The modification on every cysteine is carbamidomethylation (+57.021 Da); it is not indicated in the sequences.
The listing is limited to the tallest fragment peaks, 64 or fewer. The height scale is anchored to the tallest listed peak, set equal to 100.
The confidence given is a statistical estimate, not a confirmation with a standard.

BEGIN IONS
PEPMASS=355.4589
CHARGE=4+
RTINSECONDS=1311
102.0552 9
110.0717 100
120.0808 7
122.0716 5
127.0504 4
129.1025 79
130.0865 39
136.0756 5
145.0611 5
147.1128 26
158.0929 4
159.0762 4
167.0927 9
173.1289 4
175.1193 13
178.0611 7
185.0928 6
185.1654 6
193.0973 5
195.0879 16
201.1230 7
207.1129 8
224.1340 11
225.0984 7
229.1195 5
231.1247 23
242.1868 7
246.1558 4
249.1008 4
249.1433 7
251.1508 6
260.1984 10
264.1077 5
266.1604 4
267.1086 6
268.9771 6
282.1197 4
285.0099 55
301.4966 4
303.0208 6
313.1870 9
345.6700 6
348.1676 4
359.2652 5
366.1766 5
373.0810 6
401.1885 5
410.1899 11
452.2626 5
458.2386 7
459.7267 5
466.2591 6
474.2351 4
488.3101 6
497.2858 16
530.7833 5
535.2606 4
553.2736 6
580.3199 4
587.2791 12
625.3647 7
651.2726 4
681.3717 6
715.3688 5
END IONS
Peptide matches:
1. LKHSGASLHEVIK (99%)
PTMs: none; Monoisotopic mass: 1417.8041 Da; Precursor error: +1.7 ppm; Matched intensity: 48%; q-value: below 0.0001; Neutral mass: 1417.806 Da; Order not shown by the fragments: L1-K2, H3-S7
Marked peaks:
imm. H	110.0717
y1-H2O	129.1025
y1-NH3	130.0865
y1	147.1128
y2	260.1984
imm. E	102.0552
y5++	313.1870
y5	625.3647
b2	242.1868
y4	488.3101
b7	681.3717
b9++	466.2591
b10++	530.7833
HEV internal	366.1766
HSG-H2O internal	264.1077
y3	359.2652
HEV-H2O internal	348.1676
b11++	580.3199
HSG internal	282.1197

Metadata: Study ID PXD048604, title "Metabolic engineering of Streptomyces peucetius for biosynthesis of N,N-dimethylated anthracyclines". Origin (species): Streptomyces peucetius subsp. caesius. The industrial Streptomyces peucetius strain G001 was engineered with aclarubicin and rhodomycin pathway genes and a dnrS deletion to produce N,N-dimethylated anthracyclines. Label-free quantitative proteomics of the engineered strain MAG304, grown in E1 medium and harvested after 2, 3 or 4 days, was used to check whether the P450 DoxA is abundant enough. Proteins were cut into peptides with trypsin. The fragmentation method was HCD, and the measurements were made on Q Exactive HF.